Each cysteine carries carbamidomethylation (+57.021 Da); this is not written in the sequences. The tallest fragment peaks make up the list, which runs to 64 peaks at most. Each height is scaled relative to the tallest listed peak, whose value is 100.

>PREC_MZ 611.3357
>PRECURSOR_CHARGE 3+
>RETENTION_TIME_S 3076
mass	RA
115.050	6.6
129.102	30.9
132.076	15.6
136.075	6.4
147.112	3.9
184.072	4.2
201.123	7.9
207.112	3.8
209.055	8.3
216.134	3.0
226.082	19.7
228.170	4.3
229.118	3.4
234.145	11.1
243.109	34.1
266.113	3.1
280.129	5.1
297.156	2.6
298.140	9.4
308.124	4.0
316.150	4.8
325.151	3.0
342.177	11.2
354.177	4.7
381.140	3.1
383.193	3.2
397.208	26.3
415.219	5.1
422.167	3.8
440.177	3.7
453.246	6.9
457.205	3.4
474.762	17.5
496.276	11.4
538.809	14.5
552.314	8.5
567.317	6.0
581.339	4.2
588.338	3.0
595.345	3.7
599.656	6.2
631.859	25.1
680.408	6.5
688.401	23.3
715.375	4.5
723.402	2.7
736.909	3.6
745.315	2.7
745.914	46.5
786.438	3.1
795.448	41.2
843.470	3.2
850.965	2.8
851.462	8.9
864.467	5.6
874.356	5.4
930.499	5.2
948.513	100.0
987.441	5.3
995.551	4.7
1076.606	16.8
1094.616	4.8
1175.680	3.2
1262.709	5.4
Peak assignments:
  147.112 y1 +K
  234.145 y2 +S
  397.208 y3 +Y
  496.276 y4 +V
  595.345 y5 +V
  723.402 y6 +Q
  851.462 y8 +GA
  948.513 y9 +P
  474.762 y9^2
  1076.606 y10 +K
  538.809 y10^2
  1175.680 y11 +V
  588.338 y11^2
  1262.709 y12 +S
  631.859 y12^2
  688.401 y13^2 +I
  745.914 y14^2 +D
  795.448 y15^2 +V
  243.109 b2 +NQ
  342.177 b3 +V
  457.205 b4 +D
  129.102 y1-H2O
  216.134 y2-H2O
  930.499 y9-H2O
  736.909 y14-H2O^2
  786.438 y15-H2O^2
  850.965 y16-NH3^2
  226.082 b2-NH3
  325.151 b3-NH3
  440.177 b4-NH3
  201.123 int IS
  228.170 int VK
  229.118 int DI
  298.140 int DIS-H2O
  316.150 int DIS
  354.177 int PGAQ
  415.219 int VDIS
  453.246 int PGAQV
  552.314 int PGAQVV
  136.075 Imm-Y
Top candidate: NQVDISVKPGAQVVYSK (very high, 99%)
Mods: none
Elemental formula: C81H134N22O26
Calculated monoisotopic mass: 1830.9840 Da
Mass error: +0.7 ppm
Bond coverage: 14 of 16
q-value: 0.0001
From protein: 20 kDa chaperonin, chloroplastic (KIW84_013778, A0A9D5GY82)
Taxon: Pisum sativum
Neutral mass: 1830.985 Da

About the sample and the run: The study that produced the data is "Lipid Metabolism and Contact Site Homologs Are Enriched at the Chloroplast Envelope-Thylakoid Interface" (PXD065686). Species: Lathyrus oleraceus. The sample: material: chloroplast membrane fraction; extract: sucrose gradient membrane fraction, in-gel tryptic digest. The proteins had been digested by trypsin. Note that the instrument was Orbitrap Eclipse.